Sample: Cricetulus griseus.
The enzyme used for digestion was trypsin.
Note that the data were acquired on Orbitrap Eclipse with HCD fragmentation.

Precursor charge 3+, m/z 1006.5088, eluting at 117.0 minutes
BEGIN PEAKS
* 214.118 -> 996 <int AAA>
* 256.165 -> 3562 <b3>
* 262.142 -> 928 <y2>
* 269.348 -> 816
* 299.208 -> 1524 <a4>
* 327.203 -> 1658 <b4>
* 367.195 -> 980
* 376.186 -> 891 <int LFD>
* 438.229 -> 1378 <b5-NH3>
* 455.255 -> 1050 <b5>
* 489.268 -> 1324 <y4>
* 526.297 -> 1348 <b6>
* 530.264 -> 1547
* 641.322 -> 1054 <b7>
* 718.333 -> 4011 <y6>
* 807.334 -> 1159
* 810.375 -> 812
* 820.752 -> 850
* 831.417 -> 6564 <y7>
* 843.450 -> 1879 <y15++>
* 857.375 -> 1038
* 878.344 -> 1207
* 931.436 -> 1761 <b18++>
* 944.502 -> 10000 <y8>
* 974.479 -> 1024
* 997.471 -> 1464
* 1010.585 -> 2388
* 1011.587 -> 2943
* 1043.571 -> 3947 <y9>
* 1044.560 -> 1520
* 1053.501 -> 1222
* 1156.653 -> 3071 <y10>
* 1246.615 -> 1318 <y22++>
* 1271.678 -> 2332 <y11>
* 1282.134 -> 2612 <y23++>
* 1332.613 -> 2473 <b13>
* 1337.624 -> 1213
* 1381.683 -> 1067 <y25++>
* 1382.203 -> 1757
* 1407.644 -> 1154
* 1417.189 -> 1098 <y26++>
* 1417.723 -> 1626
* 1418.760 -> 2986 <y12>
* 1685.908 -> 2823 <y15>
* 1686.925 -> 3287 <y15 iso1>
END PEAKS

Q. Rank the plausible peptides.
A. LAAAQADMESSKEPGLFDLVIINDNLDK
Reliability: high, 99%

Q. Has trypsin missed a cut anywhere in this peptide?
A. missed=1; after K12.

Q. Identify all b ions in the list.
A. b3, b4, b5, b6, b7, b13 and b18.

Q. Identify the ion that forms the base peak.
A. At m/z 944.502 the ion is y8, which denotes the last 8 residues (IINDNLDK), charge 1+.

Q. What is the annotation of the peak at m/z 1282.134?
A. The signal at m/z 1282.134 is annotated y23++: the last 23 residues (ADMESSKEPGLFDLVIINDNLDK), charge 2+.